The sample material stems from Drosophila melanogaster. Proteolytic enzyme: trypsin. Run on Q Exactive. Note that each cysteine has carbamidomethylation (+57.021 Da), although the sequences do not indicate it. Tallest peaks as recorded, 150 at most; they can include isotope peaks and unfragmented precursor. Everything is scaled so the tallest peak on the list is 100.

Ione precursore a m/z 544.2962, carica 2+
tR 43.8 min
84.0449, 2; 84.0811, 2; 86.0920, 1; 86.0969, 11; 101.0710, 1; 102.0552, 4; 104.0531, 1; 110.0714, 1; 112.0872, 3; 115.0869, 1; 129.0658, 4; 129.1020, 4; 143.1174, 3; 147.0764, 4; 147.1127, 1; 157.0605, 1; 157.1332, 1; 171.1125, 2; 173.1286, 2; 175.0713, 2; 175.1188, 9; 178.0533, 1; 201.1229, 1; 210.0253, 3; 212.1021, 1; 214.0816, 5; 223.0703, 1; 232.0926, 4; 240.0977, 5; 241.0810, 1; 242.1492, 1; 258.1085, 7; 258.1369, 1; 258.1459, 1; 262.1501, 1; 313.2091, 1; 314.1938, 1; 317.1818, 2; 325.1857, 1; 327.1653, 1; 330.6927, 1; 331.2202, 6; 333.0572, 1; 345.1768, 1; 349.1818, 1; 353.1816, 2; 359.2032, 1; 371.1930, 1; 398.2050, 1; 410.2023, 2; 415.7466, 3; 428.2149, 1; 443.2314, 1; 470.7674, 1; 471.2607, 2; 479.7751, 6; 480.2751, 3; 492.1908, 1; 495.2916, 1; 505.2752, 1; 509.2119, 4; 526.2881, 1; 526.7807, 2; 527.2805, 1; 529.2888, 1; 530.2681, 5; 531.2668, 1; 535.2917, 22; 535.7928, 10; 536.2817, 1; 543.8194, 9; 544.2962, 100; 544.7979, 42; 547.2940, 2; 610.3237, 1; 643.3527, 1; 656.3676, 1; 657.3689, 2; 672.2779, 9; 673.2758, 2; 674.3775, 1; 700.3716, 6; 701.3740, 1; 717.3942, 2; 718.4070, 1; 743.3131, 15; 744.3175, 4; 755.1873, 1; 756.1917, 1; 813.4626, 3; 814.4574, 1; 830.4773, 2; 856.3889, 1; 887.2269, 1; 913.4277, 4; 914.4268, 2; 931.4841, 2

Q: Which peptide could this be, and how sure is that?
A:
#1 EQLGISERR, 99%

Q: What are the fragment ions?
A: precursor^2+ (544.2962) | precursor^2+ isotope (544.7979) | precursor-18^2+ (535.2917) | imm L/I (86.0969) | precursor-18^2+ isotope (535.7928) | y1 (175.1188) | b2 (258.1085) | y8^2+ (479.7751) | y2 (331.2202) | y6-17 (700.3716) | b2-18 (240.0977) | y4-17 (530.2681) | a1 (102.0552) | y7-17 (813.4626) | y8^2+ isotope (480.2751) | internal LG-28 (143.1174) | y7^2+ (415.7466) | imm R-17 (112.0872) | internal IS-28 (173.1286) | b4-18 (410.2023) | b3-18 (353.1816) | y6 (717.3942) | y7 (830.4773) | imm E-18 (84.0449) | y8-17^2+ (471.2607) | internal LG (171.1125) | y4 (547.2940) | internal IS (201.1229) | y6-17 isotope (701.3740) | b4 (428.2149) | y8-18^2+ (470.7674) | y6^2+ (359.2032) | b2-17 (241.0810) | internal QL (242.1492) | imm Q (101.0710) | y5^2+ (330.6927) | b3 (371.1930) | y2-17 (314.1938) | y4-18 (529.2888) | internal GIS (258.1459) | y5-17 (643.3527) | b6-18 (610.3237) | y4-17 isotope (531.2668) | y3-17 (443.2314) | y2-18 (313.2091)

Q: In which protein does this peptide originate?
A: Myosin heavy chain, muscle (Mhc, P05661), residues 1668 to 1676; the same sequence is also encoded elsewhere (other genes: 1).

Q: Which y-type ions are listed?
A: y1, y2, y4, y5, y6, y7 and y8.

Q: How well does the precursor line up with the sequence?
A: Using the theoretical m/z of 544.2964, one obtains an error of -0.3 ppm.